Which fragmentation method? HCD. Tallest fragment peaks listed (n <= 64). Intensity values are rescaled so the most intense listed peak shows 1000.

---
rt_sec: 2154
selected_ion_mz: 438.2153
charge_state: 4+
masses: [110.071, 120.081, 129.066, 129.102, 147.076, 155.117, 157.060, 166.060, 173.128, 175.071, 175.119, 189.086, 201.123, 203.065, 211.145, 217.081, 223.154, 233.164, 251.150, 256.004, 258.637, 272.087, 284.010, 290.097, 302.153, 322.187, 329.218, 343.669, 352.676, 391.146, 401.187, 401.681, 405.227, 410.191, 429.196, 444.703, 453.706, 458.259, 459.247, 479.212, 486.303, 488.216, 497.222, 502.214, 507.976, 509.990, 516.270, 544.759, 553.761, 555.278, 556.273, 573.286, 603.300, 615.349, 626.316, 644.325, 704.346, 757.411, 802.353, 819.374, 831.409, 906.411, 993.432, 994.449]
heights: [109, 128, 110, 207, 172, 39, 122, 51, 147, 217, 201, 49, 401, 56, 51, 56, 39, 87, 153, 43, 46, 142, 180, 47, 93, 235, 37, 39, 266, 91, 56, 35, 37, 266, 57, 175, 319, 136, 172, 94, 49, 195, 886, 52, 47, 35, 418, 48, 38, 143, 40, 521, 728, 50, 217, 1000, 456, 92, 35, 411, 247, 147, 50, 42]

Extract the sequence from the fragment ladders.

In neutral form, the 4+ precursor at m/z 438.2153 has a mass of 1748.832 Da.

In the y series, reading runs from the C-terminus and begins at water plus a proton (19.018):
y1 175.119: +156.101 = R
y2 322.187: +147.068 = F
y3 459.247: +137.060 = H
y4 516.270: +57.023 = G
y5 603.300: +87.030 = S
y6 704.346: +101.046 = T
y7 819.374: +115.028 = D
y8 906.411: +87.037 = S
y9 993.432: +87.021 = S
Last y ion to MH+: 756.41 = an open gap

b ladder (N-terminus first), start = proton (1.007):
b? 329.218: +328.211 = an open gap
b? 458.259: +129.041 = E
b? 573.286: +115.027 = D
b? 644.325: +71.039 = A
b? 757.411: +113.086 = L/I

These singly charged ions give only part of the sequence: {328.211}EDALSSDTSGHFR. L = Leu or Ile.

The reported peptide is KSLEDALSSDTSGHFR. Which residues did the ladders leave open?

328.211 = KSL (calculated 328.211)
Total: 1748.833 Da calculated, 1748.832 Da from the precursor.

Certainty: 0.99
Fragment annotation:
m/z 110.071: H immonium
m/z 120.081: F immonium
m/z 147.076: internal-SS-CO
m/z 157.060: internal-SS-H2O
m/z 173.128: internal-SL-CO
m/z 175.071: internal-SS
m/z 175.119: y1+
m/z 189.086: internal-TS
m/z 201.123: internal-SL
m/z 203.065: internal-SD
m/z 217.081: internal-DT
m/z 258.637: y4++
m/z 272.087: internal-SSD-H2O
m/z 290.097: internal-SSD
m/z 302.153: y5++
m/z 322.187: y2+
m/z 329.218: b3+
m/z 343.669: y6-H2O++
m/z 352.676: y6++
m/z 391.146: internal-SSDT
m/z 401.187: y7-H2O++
m/z 401.681: y7-NH3++
m/z 410.191: y7++
m/z 429.196: internal-LEDA
m/z 444.703: y8-H2O++
m/z 453.706: y8++
m/z 458.259: b4+
m/z 459.247: y3+
m/z 488.216: y9-H2O++
m/z 497.222: y9++
m/z 516.270: y4+
m/z 544.759: y10-H2O++
m/z 553.761: y10++
m/z 555.278: b5-H2O+
m/z 573.286: b5+
m/z 603.300: y5+
m/z 626.316: b6-H2O+
m/z 644.325: b6+
m/z 704.346: y6+
m/z 757.411: b7+
m/z 802.353: y7-NH3+
m/z 819.374: y7+
m/z 906.411: y8+
m/z 993.432: y9+